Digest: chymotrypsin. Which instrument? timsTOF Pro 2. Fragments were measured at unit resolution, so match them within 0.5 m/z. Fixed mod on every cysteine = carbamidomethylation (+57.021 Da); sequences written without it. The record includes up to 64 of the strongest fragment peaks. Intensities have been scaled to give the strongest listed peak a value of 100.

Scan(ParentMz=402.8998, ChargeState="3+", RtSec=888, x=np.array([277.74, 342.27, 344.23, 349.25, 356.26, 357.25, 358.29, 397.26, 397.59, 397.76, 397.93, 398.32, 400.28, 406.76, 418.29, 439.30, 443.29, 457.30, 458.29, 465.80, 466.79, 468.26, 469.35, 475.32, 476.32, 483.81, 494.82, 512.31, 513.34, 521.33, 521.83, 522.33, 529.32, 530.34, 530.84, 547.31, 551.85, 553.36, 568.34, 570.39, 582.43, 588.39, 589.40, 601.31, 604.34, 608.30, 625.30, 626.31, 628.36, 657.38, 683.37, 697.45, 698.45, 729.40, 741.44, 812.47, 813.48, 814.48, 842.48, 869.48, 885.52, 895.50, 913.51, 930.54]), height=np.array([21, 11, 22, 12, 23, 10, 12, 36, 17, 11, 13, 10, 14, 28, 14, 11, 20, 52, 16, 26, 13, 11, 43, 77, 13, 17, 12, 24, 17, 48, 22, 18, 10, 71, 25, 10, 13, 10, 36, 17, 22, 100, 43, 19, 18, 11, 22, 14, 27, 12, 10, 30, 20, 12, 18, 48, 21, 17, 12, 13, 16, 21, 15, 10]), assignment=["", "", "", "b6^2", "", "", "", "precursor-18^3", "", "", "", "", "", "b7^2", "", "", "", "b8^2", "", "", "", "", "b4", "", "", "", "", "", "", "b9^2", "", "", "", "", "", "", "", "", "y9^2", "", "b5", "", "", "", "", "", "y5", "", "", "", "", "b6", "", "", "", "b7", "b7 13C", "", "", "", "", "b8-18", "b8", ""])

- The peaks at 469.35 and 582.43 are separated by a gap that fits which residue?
  The observed gap, 113.08, agrees with the residue mass of leucine or isoleucine (L/I), 113.08.

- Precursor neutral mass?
  1205.678 Da. Working: subtract the proton mass 1.00728 from the m/z, then multiply by 3.

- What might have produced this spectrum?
  * ALRKLDDTKF	very high

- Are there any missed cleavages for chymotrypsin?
  The number of missed sites is 2: after L2 and L5.

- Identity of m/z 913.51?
  m/z 913.51 corresponds to b8, i.e. the first 8 residues (ALRKLDDT), charge 1+.

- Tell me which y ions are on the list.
  y5 and y9.